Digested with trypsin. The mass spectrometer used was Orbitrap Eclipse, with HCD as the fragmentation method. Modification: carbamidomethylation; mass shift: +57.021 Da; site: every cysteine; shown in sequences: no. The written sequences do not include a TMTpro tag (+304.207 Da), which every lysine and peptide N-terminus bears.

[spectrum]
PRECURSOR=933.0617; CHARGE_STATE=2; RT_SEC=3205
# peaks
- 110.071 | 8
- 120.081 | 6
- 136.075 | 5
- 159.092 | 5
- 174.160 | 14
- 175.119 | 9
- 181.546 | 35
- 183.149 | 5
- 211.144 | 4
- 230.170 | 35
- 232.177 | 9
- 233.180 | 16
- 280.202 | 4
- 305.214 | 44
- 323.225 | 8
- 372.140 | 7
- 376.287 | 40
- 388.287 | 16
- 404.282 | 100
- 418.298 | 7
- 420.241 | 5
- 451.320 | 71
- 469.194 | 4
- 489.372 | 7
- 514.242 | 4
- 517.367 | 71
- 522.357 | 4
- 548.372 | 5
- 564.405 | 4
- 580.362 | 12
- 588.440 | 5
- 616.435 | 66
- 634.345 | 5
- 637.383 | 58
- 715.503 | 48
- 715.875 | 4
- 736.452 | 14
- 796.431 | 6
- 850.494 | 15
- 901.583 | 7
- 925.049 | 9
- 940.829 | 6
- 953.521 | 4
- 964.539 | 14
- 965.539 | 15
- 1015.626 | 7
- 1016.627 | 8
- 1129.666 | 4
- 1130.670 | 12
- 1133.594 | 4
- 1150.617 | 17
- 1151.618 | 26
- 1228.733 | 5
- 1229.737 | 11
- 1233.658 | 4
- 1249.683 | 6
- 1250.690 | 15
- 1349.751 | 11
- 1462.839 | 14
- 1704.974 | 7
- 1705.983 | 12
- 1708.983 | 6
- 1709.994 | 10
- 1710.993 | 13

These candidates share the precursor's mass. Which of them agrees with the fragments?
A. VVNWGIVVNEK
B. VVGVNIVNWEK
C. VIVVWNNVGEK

Best fit: C

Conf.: 99%
Matched peaks:
imm W: 159.092
cleaved tag: 305.214
a1: 376.287
b1: 404.282
y1: 451.320
a2: 489.372
internal-VWNN: 514.242
b2: 517.367
y2: 580.362
a3: 588.440
b3: 616.435
y3: 637.383
b4: 715.503
y4: 736.452
y5: 850.494
b5: 901.583
y6: 964.539
y6 13C: 965.539
b6: 1015.626
b6 13C: 1016.627
b7: 1129.666
y7-NH3: 1133.594
y7: 1150.617
b8: 1228.733
y8: 1249.683